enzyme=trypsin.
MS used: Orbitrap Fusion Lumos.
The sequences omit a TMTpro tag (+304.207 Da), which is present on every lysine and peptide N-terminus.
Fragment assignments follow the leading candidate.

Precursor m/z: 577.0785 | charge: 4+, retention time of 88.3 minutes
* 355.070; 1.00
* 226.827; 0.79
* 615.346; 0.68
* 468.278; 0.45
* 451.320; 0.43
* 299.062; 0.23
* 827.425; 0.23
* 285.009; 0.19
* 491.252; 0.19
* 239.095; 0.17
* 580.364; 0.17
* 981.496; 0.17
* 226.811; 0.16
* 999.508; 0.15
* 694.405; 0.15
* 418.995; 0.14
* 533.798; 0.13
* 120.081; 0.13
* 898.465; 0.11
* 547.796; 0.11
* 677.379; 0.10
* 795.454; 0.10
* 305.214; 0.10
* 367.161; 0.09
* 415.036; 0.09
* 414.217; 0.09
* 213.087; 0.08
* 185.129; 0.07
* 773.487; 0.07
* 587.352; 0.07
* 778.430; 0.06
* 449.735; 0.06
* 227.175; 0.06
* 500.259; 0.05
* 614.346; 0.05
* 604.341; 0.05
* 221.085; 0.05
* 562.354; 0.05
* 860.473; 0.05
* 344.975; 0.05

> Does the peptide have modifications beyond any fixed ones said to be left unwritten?
The answer is no.

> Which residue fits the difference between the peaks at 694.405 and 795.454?
gap=101.049; residue=threonine (T); residue mass=101.048

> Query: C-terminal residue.
Lysine (K)

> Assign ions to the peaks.
451.320  y1+
580.364  y2+
694.405  y3+
795.454  y4+
468.278  b1+
615.346  b2+
827.425  b4+
898.465  b5+
999.508  b6+
562.354  y2-H2O+
677.379  y3-NH3+
778.430  y4-NH3+
981.496  b6-H2O+
587.352  a2+
185.129  int LA
213.087  int PD
227.175  int IL
120.081  immonium F
305.214  cleaved tag

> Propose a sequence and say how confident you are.
YFPDATILALTTNEK
Confidence: confident

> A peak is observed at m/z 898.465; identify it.
The peak at m/z 898.465 belongs to b5+, i.e. the first 5 residues (YFPDA), charge 1+.

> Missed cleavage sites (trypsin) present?
Zero.